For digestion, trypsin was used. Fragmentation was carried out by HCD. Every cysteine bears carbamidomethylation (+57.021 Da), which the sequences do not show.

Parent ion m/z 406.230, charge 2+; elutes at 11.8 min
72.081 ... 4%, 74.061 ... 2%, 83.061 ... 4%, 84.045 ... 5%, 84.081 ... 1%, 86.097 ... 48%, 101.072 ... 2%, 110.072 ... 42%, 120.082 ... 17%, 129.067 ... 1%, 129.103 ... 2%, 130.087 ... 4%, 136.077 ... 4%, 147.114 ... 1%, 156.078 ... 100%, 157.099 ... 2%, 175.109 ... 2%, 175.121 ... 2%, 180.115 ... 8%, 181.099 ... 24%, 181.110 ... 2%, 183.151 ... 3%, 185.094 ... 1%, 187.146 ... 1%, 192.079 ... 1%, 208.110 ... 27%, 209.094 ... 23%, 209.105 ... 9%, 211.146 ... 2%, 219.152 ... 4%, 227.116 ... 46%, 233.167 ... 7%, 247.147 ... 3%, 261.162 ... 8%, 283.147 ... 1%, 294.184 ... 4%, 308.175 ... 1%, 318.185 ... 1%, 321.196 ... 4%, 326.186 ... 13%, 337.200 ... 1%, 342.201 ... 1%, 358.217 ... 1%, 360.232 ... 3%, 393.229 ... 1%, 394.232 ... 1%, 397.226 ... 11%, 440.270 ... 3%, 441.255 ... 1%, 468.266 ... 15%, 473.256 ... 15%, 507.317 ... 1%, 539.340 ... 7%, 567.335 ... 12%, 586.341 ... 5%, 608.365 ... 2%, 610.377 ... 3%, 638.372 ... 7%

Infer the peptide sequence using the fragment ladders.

The neutral mass is 810.445 Da for the 2+ precursor at m/z 406.230.

From the C-terminus, the y series, with water plus one proton (19.018) as its origin:
y1 156.078: +137.060 = H
y2 227.116: +71.038 = A
y3 326.186: +99.070 = V
y4 473.256: +147.070 = F
y5 586.341: +113.085 = L/I
Gap between the last y ion and the whole peptide (MH+): 225.11 = maybe P + Q; order not shown

Result: [gap 225.11]LFVAH, incomplete where a mass is shown. L = Leu or Ile.

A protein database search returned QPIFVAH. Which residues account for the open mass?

- QP: calculated 225.111, observed 225.11
Its calculated mass is 810.439 Da, and the precursor gives 810.445.

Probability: 99%
Labelled peaks:
ion	m/z
y1	156.078
L/I immonium	86.097
y2	227.116
H immonium	110.072
b2-18	208.110
b2-17	209.094
F immonium	120.082
b4-18	468.266
y4	473.256
y3	326.186
b5-18	567.335
p-18^2	397.226
y2-18	209.105
IF internal	261.162
b6-18	638.372
IF-28 internal	233.167
y5	586.341
Q-17 immonium	84.045
b3-18	321.196
V immonium	72.081
FV-28 internal	219.152
PI-28 internal	183.151
IFV internal	360.232
FV internal	247.147
a1	101.072
PI internal	211.146
FVA internal	318.185
PIF internal	358.217
y6^2	342.201
y3-18	308.175